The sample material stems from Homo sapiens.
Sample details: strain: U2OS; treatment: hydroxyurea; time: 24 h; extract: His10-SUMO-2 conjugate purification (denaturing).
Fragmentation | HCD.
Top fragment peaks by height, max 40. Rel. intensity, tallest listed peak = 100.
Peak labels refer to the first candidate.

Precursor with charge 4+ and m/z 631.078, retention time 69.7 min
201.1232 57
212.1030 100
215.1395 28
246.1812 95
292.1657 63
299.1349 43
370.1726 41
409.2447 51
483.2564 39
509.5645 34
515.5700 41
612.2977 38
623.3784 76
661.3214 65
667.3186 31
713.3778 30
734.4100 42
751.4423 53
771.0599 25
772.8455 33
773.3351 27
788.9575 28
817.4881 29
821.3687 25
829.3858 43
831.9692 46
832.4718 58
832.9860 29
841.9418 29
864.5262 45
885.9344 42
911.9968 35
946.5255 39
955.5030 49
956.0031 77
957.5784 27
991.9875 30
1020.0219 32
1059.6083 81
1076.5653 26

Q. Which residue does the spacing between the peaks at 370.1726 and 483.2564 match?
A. The gap equals 113.0838 and corresponds to leucine or isoleucine (L/I), which has a residue mass of 113.0841.

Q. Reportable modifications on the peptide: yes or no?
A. Yes, the peptide bears carbamidomethylation on C8.

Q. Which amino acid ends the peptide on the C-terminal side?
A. V = valine.

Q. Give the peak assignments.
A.
201.1232,int. SL
212.1030,b2
215.1395,int. TL
246.1812,y2
292.1657,int. YK
299.1349,b3
370.1726,b4
409.2447,y3
483.2564,b5
515.5700,b14³⁺
612.2977,b6
623.3784,y5
734.4100,y6-NH3
751.4423,y6
772.8455,b14²⁺
829.3858,b15²⁺
831.9692,y14²⁺
832.4718,y14²⁺+i
864.5262,y7
885.9344,b16²⁺
955.5030,y16²⁺
956.0031,y16²⁺+i
1020.0219,y17²⁺
1076.5653,y18²⁺

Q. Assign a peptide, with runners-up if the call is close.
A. PNSALESC[+57.0215]SFARHSLLQTLYKV, 99%

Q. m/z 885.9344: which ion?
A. That's b16²⁺ at m/z 885.9344, in other words the first 16 residues (PNSALESCSFARHSLL), charge 2+.

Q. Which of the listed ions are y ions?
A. y2, y3, y5, y6, y7, y14, y16, y17 and y18.